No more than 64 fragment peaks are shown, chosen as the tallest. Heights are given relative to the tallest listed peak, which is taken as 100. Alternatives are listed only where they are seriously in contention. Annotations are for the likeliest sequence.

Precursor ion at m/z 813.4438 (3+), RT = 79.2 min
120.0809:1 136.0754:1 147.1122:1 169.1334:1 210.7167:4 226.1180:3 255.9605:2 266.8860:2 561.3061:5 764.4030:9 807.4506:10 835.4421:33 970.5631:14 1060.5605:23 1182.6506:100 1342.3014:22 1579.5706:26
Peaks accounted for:
PQ internal 226.1180
b(6) 764.4030
p-H2O 3+ 807.4506
b(7) 835.4421
y(10) 970.5631
b(9) 1060.5605
y(12) 1182.6506
Rank 1: (+27.99)-HRDTLLAPQPVPDEVAALAAVAR, probability 30%
Measured neutral mass: 2437.310 Da

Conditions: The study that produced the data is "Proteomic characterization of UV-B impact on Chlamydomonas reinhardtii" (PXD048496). The sample is from Chlamydomonas reinhardtii. Conditions of this sample: material: cells, membrane-enriched pellet; treatment: UV-B; time: 16 h; medium: High Salt Medium. enzyme=trypsin. Source instrument: Q Exactive HF.